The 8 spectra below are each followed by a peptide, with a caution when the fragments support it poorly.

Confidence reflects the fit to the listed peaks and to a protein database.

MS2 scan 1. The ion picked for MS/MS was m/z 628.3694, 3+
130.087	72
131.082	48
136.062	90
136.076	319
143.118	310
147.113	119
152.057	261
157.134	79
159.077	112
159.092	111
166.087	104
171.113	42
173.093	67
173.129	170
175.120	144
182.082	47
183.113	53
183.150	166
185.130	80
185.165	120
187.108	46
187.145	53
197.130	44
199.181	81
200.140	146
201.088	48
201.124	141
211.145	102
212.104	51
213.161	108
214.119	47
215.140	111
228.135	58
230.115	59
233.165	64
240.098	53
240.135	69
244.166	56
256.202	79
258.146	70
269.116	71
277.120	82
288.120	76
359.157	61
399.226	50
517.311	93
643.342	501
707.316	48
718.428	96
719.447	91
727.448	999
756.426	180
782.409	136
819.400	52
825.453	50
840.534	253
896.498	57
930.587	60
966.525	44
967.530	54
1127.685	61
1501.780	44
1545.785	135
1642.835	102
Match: [Carbamidomethyl]-LSLSNAISTVLPLTQLR [probable]
Formula: C83H147N23O26; Cleavages seen: 8 of 16; Order not fixed by the main ion series: L3-A6, S8-V10, P12-L13, T14-L16
Interpreted peaks: 727.448 y6; 643.342 b6; 143.118 a1; 840.534 y7; 756.426 b7; 175.120 y1; 517.311 y4; 258.146 b2; 240.135 b2-H2O; 1127.685 y10; 825.453 b8-H2O; 171.113 b1

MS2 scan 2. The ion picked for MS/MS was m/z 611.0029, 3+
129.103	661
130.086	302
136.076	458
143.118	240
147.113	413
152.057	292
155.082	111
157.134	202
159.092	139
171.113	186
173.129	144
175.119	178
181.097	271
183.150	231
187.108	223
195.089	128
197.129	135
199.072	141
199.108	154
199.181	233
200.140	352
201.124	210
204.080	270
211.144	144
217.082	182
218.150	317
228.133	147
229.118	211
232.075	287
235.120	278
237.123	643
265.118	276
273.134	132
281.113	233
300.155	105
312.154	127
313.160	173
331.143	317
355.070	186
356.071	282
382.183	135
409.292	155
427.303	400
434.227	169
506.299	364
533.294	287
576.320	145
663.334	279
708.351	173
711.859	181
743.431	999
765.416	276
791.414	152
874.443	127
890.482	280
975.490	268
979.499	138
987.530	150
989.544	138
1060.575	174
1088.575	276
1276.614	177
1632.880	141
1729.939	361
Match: TPDKLQQAALPIVSEAK with a sodium ion in place of a proton (+21.982 Da) (unlocalised) [probable]
Interpreted peaks: 743.431 y7; 129.103 y1-H2O; 147.113 y1; 1729.939 y16; 200.140 y2-H2O; 218.150 y2; 130.086 y1-NH3; 533.294 y5; 1088.575 b10; 181.097 b2-H2O; 975.490 b9; 201.124 y2-NH3; 171.113 a2; 1060.575 a10; 434.227 y4; 199.108 b2

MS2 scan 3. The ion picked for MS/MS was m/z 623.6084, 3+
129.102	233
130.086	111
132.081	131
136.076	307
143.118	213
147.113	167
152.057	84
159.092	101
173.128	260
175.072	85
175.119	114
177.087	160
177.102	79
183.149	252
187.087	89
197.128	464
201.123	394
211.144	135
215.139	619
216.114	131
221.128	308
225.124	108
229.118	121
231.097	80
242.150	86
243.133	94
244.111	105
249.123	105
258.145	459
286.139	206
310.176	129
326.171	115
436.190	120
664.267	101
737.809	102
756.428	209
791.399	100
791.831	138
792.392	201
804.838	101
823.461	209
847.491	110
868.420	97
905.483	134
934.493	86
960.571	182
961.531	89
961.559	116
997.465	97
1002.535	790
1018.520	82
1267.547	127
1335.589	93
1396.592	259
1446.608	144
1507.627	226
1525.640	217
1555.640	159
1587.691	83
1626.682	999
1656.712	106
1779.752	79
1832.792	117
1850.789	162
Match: ELTEEKETAFEFLSSA + a calcium ion in place of two protons (+37.947 Da) (site open) [uncertain]
Interpreted peaks: 1626.682 y14; 215.139 a2; 1396.592 y12; 1507.627 y13-H2O; 1525.640 y13; 177.087 y2; 1267.547 y11; 326.171 b3-H2O; 225.124 b2-H2O; 737.809 b12-H2O^2; 664.267 b11-H2O^2; 804.838 y14-H2O^2; 243.133 b2; 1587.691 b13-H2O; 1779.752 b15

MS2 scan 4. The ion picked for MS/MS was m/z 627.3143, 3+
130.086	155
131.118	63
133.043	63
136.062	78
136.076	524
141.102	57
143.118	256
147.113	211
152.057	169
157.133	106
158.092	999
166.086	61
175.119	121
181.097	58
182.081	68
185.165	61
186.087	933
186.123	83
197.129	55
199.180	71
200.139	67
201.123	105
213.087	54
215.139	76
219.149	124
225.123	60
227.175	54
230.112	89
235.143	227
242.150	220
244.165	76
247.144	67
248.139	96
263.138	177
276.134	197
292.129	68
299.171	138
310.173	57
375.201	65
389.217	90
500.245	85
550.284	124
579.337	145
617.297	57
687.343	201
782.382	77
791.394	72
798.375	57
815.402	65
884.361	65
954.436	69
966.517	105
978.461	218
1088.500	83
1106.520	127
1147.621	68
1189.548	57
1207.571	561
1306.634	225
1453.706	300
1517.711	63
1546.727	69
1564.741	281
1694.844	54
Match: [Carbamidomethyl]-GAIQFVTQYQHSSTQK [favoured]
Interpreted peaks: 158.092 a2; 186.087 b2; 1207.571 y10; 136.076 immonium Y; 1453.706 y12; 1564.741 y13-NH3; 1306.634 y11; 242.150 int(IQ); 978.461 y8; 147.113 y1; 687.343 y6; 276.134 int(QF); 130.086 y1-NH3; 299.171 b3; 1106.520 y9; 219.149 int(FV-CO); 550.284 y5; 201.123 int(VT); 248.139 int(QF-CO); 389.217 int(IQF); 230.112 int(TQ); 1088.500 y9-H2O; 782.382 y13-H2O^2; 791.394 y13^2; 292.129 int(QY); 247.144 int(FV); 375.201 int(QFV); 815.402 y7; 1189.548 y10-H2O; 798.375 y7-NH3; 1694.844 y14

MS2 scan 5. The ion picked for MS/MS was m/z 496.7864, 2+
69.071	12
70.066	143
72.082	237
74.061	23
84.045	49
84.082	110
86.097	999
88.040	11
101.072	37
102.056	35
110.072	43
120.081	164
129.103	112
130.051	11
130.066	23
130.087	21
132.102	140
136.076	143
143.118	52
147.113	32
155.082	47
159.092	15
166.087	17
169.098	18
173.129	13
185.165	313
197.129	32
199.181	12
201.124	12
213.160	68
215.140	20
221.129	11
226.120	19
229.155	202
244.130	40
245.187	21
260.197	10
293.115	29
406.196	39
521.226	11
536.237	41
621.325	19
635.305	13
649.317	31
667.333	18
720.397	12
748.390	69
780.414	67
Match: no reliable match

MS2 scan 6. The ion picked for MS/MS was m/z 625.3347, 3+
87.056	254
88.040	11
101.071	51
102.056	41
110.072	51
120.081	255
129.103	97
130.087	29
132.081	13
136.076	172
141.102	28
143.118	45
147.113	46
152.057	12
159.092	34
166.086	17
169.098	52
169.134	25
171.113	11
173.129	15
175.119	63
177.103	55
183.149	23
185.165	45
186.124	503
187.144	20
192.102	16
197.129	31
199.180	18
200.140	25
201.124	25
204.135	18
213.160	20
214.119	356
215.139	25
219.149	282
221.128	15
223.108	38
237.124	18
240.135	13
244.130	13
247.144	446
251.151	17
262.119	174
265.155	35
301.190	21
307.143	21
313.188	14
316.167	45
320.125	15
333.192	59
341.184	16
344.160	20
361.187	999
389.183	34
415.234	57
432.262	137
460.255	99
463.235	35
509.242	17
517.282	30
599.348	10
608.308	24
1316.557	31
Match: KPSGGSQEALRKQGSTGGK picked at isotope +1 [uncertain]
Interpreted peaks: 186.124 y2-H2O; 214.119 b5^2; 129.103 y1-H2O; 101.071 immonium Q; 147.113 y1; 102.056 immonium E; 130.087 y1-NH3; 204.135 y2; 313.188 b3; 244.130 y3-NH3

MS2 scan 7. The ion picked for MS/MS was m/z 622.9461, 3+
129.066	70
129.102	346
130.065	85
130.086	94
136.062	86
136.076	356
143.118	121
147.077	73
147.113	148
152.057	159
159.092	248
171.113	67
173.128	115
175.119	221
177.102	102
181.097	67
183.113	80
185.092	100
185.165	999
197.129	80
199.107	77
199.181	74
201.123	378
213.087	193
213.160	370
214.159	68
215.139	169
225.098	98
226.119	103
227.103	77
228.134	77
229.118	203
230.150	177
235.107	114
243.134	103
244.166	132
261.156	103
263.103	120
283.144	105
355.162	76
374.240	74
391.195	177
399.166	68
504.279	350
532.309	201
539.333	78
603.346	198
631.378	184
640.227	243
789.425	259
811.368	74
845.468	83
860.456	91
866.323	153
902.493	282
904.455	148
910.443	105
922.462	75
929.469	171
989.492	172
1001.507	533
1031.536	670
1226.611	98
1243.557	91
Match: SHEDNGPEPDWVLSER [secure]
Formula: C79H115N23O30; Cleavages seen: 9 of 15; Cleavage: one end was not made by the enzyme; Order not fixed by the main ion series: S1-H2, E3-G6, P7-E8, S14-E15
Interpreted peaks: 1001.507 y8; 504.279 y4; 789.425 y6; 159.092 immonium W; 640.227 b6; 175.119 y1; 603.346 y5; 391.195 y3; 866.323 b8; 904.455 y7; 225.098 b2; 399.166 int(PDW)

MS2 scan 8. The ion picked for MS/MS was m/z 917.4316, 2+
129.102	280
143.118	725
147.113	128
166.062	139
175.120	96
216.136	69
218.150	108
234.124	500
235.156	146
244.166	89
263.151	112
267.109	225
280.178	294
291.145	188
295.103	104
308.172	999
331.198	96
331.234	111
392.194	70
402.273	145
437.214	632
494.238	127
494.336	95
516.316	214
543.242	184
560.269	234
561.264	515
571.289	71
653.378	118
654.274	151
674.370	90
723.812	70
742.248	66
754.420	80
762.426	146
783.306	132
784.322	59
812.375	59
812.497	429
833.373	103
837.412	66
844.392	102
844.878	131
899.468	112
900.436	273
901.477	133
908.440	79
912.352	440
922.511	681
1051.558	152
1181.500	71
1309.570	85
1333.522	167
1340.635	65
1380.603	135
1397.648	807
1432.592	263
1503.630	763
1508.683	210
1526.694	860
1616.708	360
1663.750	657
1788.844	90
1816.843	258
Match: [Carbamidomethyl]-IHEGC[Carbamidomethyl]EEPATHNALAK [probable]; alternatively IH[Carbamidomethyl]EGC[Carbamidomethyl]EEPATHNALAK [outside chance]
The fragments leave the site open.
Formula: C76H120N24O27S; Cleavages seen: 14 of 15; Order not fixed by the main ion series: P8-A9
Interpreted peaks for the leading candidate: 308.172 b2; 1526.694 y14; 1397.648 y13; 1503.630 b13; 143.118 a1; 922.511 y9; 1663.750 y15; 437.214 b3; 912.352 b7; 1616.708 b14; 280.178 a2; 129.102 y1-H2O; 1432.592 b12; 267.109 int(HE); 516.316 y5; 1508.683 y14-H2O; 1051.558 y10; 654.274 b5; 402.273 y4; 783.306 b6; 147.113 y1; 494.238 b4; 653.378 y6; 331.234 y3; 218.150 y2; 754.420 y7; 1181.500 b10; 1340.635 y12

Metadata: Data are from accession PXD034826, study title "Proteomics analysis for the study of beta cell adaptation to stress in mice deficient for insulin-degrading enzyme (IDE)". This sample is of Mus musculus origin. Protease: trypsin. Instrument for these spectra: timsTOF. Fragment peaks have been charge-reduced to 1+ wherever their charge could be determined.